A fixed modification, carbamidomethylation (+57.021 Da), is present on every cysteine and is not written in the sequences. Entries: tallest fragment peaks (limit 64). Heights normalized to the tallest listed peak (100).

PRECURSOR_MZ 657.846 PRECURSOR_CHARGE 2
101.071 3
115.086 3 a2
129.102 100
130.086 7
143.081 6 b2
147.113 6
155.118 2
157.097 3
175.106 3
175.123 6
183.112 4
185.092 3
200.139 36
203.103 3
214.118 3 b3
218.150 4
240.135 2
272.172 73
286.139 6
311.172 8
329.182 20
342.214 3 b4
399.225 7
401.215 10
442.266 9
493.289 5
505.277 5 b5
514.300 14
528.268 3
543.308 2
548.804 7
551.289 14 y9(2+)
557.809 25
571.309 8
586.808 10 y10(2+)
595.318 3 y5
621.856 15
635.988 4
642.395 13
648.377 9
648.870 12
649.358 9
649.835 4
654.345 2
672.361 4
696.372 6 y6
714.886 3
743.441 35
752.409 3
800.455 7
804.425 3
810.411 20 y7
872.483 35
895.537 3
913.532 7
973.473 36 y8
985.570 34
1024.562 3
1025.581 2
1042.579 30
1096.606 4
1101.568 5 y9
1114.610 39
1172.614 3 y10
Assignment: AAAKYNTSAVYR
P(correct): 0.90
Mods: none
Theoretical neutral mass: 1313.6728 Da
Measured neutral mass: 1313.677 Da
Residues the ladder does not order: S8-R12
Probably mixed in: AKELETKIEPR (2+, m/z 657.38): b2 200.14, y2 272.17, b3 329.18, y3 401.22, b4 442.27, y4 514.30, b5 571.31, y5 642.40, b6 672.36, y6 743.44, b7 800.46, y7 872.48, b8 913.53, y8 985.57, b9 1042.58, y9 1114.61

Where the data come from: Digestion was done with trypsin. Measured on Orbitrap Exploris 480 (HCD).